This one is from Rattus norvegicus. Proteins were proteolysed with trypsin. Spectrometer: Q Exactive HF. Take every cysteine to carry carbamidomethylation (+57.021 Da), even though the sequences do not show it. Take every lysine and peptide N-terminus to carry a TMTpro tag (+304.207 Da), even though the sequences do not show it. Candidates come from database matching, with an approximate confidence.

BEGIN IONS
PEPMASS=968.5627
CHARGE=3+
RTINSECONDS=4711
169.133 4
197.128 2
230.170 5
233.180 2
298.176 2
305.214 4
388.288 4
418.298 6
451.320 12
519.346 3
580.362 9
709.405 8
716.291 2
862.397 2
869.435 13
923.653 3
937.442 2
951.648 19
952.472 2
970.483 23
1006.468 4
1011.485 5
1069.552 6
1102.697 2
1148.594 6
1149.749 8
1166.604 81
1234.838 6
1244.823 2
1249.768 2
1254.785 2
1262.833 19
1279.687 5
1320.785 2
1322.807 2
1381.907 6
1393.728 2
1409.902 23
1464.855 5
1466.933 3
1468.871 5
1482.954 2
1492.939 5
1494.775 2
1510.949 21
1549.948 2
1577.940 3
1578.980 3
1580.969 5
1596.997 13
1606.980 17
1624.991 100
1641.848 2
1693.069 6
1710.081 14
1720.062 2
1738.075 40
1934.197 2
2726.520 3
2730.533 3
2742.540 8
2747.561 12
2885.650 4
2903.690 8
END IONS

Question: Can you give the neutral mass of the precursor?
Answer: 2902.666 Da; that is (m/z − 1.00728) times 3.

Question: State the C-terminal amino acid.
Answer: Lysine, i.e. K.

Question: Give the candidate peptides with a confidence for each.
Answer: LTKPTLFTNIPVTCEEK [0.99]

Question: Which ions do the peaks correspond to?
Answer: 169.13 internal-PV-CO, 197.13 internal-PV, 298.18 internal-PVT, 305.21 cleaved tag, 418.30 b_1, 451.32 y_1, 519.35 b_2, 580.36 y_2, 709.41 y_3, 716.29 internal-PVTCEE, 869.44 y_4, 923.65 a_3, 951.65 b_3, 952.47 y_5-H2O, 970.48 y_5, 1069.55 y_6, 1148.59 y_7-H2O, 1149.75 b_5, 1166.60 y_7, 1234.84 a_6, 1244.82 b_6-H2O, 1262.83 b_6, 1279.69 y_8, 1381.91 a_7, 1393.73 y_9, 1409.90 b_7, 1482.95 a_8, 1492.94 b_8-H2O, 1494.78 y_10, 1510.95 b_8, 1597.00 a_9, 1606.98 b_9-H2O, 1624.99 b_9, 1641.85 y_11, 1710.08 a_10, 1720.06 b_10-H2O, 1738.08 b_10, 1934.20 b_12, 2903.69 precursor

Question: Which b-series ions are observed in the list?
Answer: b1, b2, b3, b5, b6, b7, b8, b9, b10 and b12.

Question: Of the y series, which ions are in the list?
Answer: y1, y2, y3, y4, y5, y6, y7, y8, y9, y10 and y11.